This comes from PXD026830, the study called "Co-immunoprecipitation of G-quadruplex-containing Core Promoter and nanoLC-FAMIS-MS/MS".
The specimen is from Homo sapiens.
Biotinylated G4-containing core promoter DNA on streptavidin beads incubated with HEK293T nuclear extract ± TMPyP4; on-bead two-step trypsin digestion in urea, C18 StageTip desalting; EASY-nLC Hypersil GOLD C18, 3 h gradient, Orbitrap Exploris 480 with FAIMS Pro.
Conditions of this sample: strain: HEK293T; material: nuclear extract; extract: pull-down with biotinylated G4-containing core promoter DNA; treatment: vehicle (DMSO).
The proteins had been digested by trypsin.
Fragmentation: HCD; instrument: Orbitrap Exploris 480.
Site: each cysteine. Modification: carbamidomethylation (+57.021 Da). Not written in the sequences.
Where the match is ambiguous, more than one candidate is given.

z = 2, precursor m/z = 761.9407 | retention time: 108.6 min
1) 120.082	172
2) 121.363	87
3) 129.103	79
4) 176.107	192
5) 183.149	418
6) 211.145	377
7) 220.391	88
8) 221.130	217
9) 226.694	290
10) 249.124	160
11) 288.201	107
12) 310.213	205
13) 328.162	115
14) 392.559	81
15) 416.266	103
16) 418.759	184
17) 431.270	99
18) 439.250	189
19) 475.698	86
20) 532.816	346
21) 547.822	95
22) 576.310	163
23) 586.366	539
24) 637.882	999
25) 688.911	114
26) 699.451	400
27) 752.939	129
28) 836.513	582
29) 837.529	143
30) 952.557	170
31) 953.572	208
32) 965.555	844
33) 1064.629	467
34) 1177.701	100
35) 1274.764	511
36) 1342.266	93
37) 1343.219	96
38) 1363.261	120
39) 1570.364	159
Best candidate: FTPIVEHLGLQIR
Chance of being right: 0.99
Elemental formula: C71H115N19O18
Precursor error: +0.1 ppm
Cleavages seen: 9 of 12
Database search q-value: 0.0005
From protein: RNA-binding protein PNO1 (PNO1, Q9NRX1)
Position in protein: 96-108
Species: Homo sapiens
Neutral mass: 1521.867 Da
Peptide ends: one end was not made by the enzyme
Order taken from the database: F1-T2, G9-L10, I12-R13
Matched peaks: 120.082 immonium F; 183.149 internal PI-CO; 211.145 internal PI; 221.130 a(2); 249.124 b(2); 288.201 y(2); 310.213 internal PIV; 328.162 b(3)-H2O; 416.266 y(3); 418.759 y(7)++; 532.816 y(9)++; 586.366 y(5); 637.882 y(11)++; 699.451 y(6); 752.939 prec-H2O++; 836.513 y(7); 965.555 y(8); 1064.629 y(9); 1177.701 y(10); 1274.764 y(11)